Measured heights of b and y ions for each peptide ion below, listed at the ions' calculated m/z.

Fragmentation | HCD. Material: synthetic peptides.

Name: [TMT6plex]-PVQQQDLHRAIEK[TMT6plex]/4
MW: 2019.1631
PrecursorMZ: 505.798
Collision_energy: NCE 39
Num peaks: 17
327.223 8 b1
328.205 6 y6+++
376.276 26 y1
423.274 12 y5++
426.291 100 b2
491.803 30 y6++
505.318 24 y2
505.958 18 b11+++
548.345 44 y7++
554.350 50 b3
565.323 10 y12+++
605.859 52 y8++
618.402 6 y3
666.373 6 b9++
669.888 22 y9++
689.440 16 y4
733.917 10 y10++

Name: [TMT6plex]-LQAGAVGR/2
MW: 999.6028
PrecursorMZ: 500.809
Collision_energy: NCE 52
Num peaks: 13
175.119 100 y1
232.140 19 y2
331.209 8 y3
343.254 55 b1
402.246 5 y4
459.267 14 y5
471.313 60 b2
530.305 10 y6
542.350 31 b3
599.371 80 b4
658.363 9 y7
670.409 17 b5
826.498 3 b7

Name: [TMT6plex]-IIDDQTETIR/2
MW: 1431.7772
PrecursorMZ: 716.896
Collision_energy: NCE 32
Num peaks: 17
175.119 66 y1
288.203 9 y2
343.254 70 b1
389.251 34 y3
456.338 28 b2
518.293 5 y4
571.365 75 b3
619.341 7 y5
686.392 91 b4
747.400 100 y6
814.451 30 b5
862.427 86 y7
915.498 19 b6
977.453 37 y8
1044.541 34 b7
1090.537 84 y9
1145.589 26 b8

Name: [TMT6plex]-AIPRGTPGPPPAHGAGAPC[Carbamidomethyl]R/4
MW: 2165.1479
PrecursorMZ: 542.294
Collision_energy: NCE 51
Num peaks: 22
175.119 12 y1
301.207 12 b1
334.226 3 b4++
335.150 1 y2
362.737 2 b5++
413.193 2 y8++
413.261 14 b6++
414.291 16 b2
432.202 7 y3
490.298 100 b8++
503.239 2 y4
538.824 22 b9++
560.261 7 y5
587.351 17 b10++
631.298 6 y6
635.877 5 b11++
671.396 5 b12++
688.320 23 y7
825.378 2 y8
896.416 2 y9
979.589 8 b8
993.468 3 y10

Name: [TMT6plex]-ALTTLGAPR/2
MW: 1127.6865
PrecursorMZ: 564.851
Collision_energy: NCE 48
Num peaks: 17
175.119 53 y1
257.161 5 y5++
272.172 51 y2
301.207 100 b1
343.209 15 y3
358.208 2 y7++
400.230 22 y4
414.291 59 b2
513.314 12 y5
515.339 53 b3
614.362 10 y6
616.387 73 b4
715.410 10 y7
729.471 17 b5
786.492 37 b6
828.494 7 y8
857.529 2 b7

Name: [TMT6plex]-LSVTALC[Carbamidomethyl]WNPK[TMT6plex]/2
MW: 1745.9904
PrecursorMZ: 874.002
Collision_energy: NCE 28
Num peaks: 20
343.254 32 b1
376.276 9 y1
430.286 17 b2
473.328 100 y2
529.355 24 b3
587.371 20 y3
630.402 17 b4
701.440 22 b5
702.879 1 y10++
773.451 14 y4
814.524 26 b6
933.481 19 y5
974.554 14 b7
1046.565 10 y6
1117.603 6 y7
1160.634 5 b8
1218.650 9 y8
1274.677 20 b9
1317.719 2 y9
1404.751 9 y10

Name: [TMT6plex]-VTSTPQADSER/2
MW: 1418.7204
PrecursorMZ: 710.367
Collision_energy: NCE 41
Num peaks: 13
175.119 75 y1
329.239 34 b1
391.194 100 y3
430.286 24 b2
517.318 20 b3
546.252 5 y10++
618.366 49 b4
802.369 29 y7
843.477 10 b6
903.417 9 y8
990.449 22 y9
1029.541 10 b8
1091.496 41 y10

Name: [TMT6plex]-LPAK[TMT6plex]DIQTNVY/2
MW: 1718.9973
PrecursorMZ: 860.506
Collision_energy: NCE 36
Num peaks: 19
182.081 3 y1
281.150 4 y2
343.254 73 b1
440.307 3 b2
492.318 81 b5++
511.344 3 b3
548.860 16 b6++
612.889 45 b7++
663.413 29 b8++
720.435 100 b9++
769.969 17 b10++
868.602 2 b4
983.629 20 b5
1096.713 4 b6
1209.668 4 y8
1224.772 4 b7
1280.705 2 y9
1377.758 28 y10
1439.862 2 b9

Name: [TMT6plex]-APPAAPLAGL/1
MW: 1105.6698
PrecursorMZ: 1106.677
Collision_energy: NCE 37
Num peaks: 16
132.102 2 y1
189.123 3 y2
260.160 6 y3
301.207 100 b1
373.245 4 y4
398.260 33 b2
470.297 42 y5
495.313 2 b3
541.334 10 y6
566.350 50 b4
637.387 33 b5
709.424 7 y8
734.440 2 b6
806.477 52 y9
847.524 5 b7
918.561 3 b8

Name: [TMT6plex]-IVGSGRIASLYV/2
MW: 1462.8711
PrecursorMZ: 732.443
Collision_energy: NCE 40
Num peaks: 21
118.086 2 y1
281.150 33 y2
343.254 100 b1
400.253 33 b6++
442.323 36 b2
456.795 4 b7++
492.314 9 b8++
499.344 17 b3
535.830 29 b9++
586.376 15 b4
592.372 24 b10++
643.398 12 b5
673.903 20 b11++
799.499 4 b6
821.488 3 y7
878.509 7 y8
965.541 6 y9
1022.563 53 y10
1070.652 4 b9
1121.631 63 y11
1183.736 3 b10